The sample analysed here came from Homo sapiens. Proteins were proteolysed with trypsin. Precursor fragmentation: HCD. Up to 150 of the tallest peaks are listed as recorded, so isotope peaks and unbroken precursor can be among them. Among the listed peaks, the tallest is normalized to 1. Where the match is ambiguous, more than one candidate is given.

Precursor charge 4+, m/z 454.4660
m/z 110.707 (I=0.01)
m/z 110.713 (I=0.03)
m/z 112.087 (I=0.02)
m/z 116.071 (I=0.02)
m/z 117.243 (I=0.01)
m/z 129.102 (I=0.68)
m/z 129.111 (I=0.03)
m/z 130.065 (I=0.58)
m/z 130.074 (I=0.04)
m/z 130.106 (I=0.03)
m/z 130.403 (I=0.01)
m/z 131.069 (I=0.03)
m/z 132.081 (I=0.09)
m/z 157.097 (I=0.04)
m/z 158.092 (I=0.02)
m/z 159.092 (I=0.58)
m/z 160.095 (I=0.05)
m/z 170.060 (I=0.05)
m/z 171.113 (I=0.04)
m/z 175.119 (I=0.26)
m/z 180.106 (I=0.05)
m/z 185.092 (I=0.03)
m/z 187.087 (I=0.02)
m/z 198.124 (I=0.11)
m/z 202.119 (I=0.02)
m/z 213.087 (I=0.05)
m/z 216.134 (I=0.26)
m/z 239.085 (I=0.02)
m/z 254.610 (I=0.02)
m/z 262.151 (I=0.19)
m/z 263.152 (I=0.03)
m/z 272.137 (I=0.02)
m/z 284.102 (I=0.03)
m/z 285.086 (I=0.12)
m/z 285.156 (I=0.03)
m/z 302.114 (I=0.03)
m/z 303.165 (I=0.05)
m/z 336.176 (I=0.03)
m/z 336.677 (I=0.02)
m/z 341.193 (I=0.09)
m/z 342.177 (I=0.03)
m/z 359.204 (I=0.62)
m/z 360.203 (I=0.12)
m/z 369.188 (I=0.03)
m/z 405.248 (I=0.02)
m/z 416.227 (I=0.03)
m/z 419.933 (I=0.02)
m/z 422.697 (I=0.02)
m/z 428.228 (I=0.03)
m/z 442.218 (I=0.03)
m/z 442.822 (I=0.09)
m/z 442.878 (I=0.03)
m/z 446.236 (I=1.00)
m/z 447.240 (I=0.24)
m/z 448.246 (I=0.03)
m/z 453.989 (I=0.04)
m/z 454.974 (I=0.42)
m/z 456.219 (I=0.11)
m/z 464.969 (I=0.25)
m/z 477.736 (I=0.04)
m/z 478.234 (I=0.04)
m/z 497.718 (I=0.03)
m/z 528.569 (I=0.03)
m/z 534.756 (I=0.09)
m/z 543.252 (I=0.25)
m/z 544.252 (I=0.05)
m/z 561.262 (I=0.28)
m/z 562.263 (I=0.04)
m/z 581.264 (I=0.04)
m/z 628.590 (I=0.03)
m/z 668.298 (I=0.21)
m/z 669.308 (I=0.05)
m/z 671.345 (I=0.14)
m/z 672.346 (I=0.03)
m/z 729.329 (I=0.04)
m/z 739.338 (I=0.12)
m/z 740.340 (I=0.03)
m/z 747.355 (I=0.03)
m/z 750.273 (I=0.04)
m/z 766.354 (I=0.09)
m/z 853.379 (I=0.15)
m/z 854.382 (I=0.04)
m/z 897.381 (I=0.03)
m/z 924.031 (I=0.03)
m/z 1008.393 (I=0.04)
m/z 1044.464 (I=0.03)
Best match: SKSPRDPDANWDSPSR, near certain, 99%
PTMs: none | Monoisotopic mass: 1813.8343 Da | Share of listed intensity explained: 58% | Source protein: AF4/FMR2 family member 4 (AFF4, Q9UHB7) | Measured neutral mass: 1813.835 Da | Order not shown by the fragments: S1-K2, P4-D6, P7-D8
Matched peaks: 112.087 [imm(R-NH3)], 157.097 [int. SP-CO], 158.092 [y1-NH3], 159.092 [imm(W)], 160.095 [imm(W) isotope], 175.119 [y1], 180.106 [y3²⁺], 185.092 [int. SP], 198.124 [b2-H2O], 213.087 [int. DP], 216.134 [b2], 262.151 [y2], 263.152 [y2 isotope], 272.137 [int. RD], 285.156 [b3-H2O], 302.114 [int. WD], 303.165 [b3], 336.176 [b6²⁺], 336.677 [b6²⁺ isotope], 341.193 [y3-H2O], 342.177 [y3-NH3], 359.204 [y3], 360.203 [y3 isotope], 369.188 [int. PRD], 428.228 [y4-H2O], 442.218 [b8²⁺], 446.236 [y4], 447.240 [y4 isotope], 448.246 [y4 2nd isotope], 456.219 [int. SPRD], 477.736 [b9²⁺], 478.234 [b9²⁺ isotope], 534.756 [b10²⁺], 543.252 [y5-H2O], 544.252 [y5-H2O isotope], 561.262 [y5], 562.263 [y5 isotope], 581.264 [int. PRDPD], 671.345 [b6], 672.346 [b6 isotope], 729.329 [y6-H2O]